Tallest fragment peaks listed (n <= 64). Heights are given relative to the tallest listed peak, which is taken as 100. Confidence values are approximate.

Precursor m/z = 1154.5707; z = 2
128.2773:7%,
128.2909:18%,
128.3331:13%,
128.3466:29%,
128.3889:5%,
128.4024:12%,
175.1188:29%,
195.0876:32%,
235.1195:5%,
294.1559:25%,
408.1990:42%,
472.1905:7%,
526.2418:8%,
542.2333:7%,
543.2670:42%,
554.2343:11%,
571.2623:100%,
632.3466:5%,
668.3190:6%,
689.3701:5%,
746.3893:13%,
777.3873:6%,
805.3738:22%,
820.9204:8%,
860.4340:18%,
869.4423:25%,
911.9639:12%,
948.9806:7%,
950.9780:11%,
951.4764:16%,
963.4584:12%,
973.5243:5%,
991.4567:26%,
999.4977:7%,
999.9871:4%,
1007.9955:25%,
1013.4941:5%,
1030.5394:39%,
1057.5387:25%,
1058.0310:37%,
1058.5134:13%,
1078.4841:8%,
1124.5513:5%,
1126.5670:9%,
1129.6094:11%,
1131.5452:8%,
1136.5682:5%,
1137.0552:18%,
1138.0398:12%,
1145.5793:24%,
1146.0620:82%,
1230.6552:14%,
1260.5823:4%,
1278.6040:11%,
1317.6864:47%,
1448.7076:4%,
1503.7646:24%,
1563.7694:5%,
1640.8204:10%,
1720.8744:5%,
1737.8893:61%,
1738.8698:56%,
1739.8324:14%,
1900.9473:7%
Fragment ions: 175.1188 = y_1; 632.3466 = y_7; 689.3701 = y_8; 746.3893 = y_9; 860.4340 = y_10; 973.5243 = y_11; 1030.5394 = y_12; 1129.6094 = y_13; 1230.6552 = y_14; 1317.6864 = y_15; 1503.7646 = y_16; 1640.8204 = y_17; 820.9204 = y_17++; 1737.8893 = y_18; 869.4423 = y_18++; 1900.9473 = y_19; 950.9780 = y_19++; 1007.9955 = y_20++; 1057.5387 = y_21++; 195.0876 = b_2; 294.1559 = b_3; 408.1990 = b_4; 571.2623 = b_5; 668.3190 = b_6; 805.3738 = b_7; 991.4567 = b_8; 1078.4841 = b_9; 1278.6040 = b_11; 1448.7076 = b_13; 554.2343 = b_5-NH3; 1260.5823 = b_11-H2O; 1058.5134 = b_22-H2O++; 543.2670 = a_5; 963.4584 = a_8; 1146.0620 = precursor-NH3++; 235.1195 = PH internal; 951.4764 = y_19++ isotope; 1058.0310 = y_21++ isotope
Candidates:
1. GHVNYPHWSTVGLNGGGGGTGKR	very high, 99%
Calculated monoisotopic mass: 2307.1257 Da
Cleavages seen: 16 of 22
Taxon: Akkermansia muciniphila
Neutral mass: 2307.127 Da

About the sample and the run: The sample was sourced from Akkermansia muciniphila ATCC BAA-835. Experimental condition: strain: MucT (ATCC BAA-835); material: cells; medium: basal medium; treatment: vehicle control; time: 21 h. Digestion was done with trypsin. Instrument = Orbitrap Exploris 480; fragmentation = HCD.